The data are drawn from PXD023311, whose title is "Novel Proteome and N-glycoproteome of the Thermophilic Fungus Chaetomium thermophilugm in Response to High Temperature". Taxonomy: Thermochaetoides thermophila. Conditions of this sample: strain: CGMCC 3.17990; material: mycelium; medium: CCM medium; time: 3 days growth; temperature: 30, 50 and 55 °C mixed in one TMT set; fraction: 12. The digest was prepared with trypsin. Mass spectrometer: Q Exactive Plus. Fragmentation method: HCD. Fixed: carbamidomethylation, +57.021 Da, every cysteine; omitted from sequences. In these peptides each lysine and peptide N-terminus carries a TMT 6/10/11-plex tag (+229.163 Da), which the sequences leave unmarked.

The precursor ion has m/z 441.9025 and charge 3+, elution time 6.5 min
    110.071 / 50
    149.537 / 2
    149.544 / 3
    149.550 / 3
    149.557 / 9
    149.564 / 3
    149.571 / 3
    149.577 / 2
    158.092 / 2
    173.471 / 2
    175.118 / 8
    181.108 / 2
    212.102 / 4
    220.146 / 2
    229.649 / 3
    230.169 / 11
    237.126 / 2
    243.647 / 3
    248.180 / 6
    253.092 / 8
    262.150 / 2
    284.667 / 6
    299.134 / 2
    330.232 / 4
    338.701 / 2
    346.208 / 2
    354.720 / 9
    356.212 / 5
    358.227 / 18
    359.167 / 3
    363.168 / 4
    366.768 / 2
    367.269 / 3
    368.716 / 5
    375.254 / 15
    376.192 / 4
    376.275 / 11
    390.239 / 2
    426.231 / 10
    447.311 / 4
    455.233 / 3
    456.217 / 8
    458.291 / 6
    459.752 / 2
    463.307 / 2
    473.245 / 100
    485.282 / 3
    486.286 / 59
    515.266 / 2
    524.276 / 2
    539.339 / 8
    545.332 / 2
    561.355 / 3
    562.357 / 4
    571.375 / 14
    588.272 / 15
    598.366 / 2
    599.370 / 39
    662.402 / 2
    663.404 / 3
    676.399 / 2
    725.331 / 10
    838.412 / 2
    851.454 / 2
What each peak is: 110.071 (immonium H), 158.092 (y1-NH3), 175.118 (y1), 212.102 (int. PN), 230.169 (whole tag), 237.126 (y4++), 253.092 (int. HD), 262.150 (y2), 299.134 (int. PNS), 330.232 (a1), 358.227 (b1), 359.167 (y3-NH3), 363.168 (y6++), 368.716 (b4++), 376.192 (y3), 426.231 (b5++), 455.233 (y4-H2O), 456.217 (y4-NH3), 458.291 (a2), 473.245 (y4), 486.286 (b2), 571.375 (a3), 588.272 (y5), 599.370 (b3), 725.331 (y6), 838.412 (y7), 851.454 (b5)
Proposed peptide: QQLHDPNSR
Estimated probability: 0.99
Chemical formula: C52[13C]4H91N18[15N]O18; Calculated mass: 1322.6894 Da; Share of listed intensity explained: 74%; Bonds covered: 8 of 8; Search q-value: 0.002; Precursor neutral mass: 1322.686 Da; Order not fixed by the main ion series: none